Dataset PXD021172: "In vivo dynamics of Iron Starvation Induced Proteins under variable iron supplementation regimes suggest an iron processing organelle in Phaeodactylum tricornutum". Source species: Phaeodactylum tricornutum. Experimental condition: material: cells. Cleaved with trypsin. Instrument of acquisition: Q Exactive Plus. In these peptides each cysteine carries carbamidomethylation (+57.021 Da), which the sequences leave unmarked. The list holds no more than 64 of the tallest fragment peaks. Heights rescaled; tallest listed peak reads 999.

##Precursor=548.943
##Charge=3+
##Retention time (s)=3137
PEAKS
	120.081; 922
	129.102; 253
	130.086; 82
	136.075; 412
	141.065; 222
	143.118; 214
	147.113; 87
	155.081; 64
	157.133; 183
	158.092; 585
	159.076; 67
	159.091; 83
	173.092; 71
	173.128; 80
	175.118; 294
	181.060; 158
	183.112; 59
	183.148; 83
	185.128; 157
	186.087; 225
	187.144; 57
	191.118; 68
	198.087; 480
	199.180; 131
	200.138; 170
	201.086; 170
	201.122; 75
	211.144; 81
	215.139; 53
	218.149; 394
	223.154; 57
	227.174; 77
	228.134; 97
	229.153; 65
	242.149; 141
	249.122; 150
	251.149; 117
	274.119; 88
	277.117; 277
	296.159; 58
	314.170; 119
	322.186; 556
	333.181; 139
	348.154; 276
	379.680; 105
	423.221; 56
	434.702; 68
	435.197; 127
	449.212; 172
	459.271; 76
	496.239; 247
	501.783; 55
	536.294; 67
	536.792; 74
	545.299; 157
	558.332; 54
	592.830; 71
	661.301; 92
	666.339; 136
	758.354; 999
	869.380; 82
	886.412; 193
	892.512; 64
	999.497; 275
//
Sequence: NAFEAILQPSHDFR, 0.99
Modified residues: none
Elemental formula: C74H109N21O22
Matched intensity: 44%
Backbone bonds with an ion: 7 of 13
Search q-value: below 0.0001
Organism: Phaeodactylum tricornutum
Neutral mass: 1643.807 Da
Order not fixed by the main ion series: N1-A2, F3-I6, S10-D12
Interpreted peaks:
| m/z | ion |
|---|---|
| 175.118 | y1 |
| 322.186 | y2 |
| 661.301 | y5 |
| 758.354 | y6 |
| 379.680 | y6++ |
| 886.412 | y7 |
| 999.497 | y8 |
| 186.087 | b2 |
| 869.380 | y7-NH3 |
| 434.702 | y7-H2O++ |
| 435.197 | y7-NH3++ |
| 158.092 | a2 |
| 296.159 | int. EAI-H2O |
| 314.170 | int. EAI |
| 348.154 | int. AFE |
| 120.081 | imm F |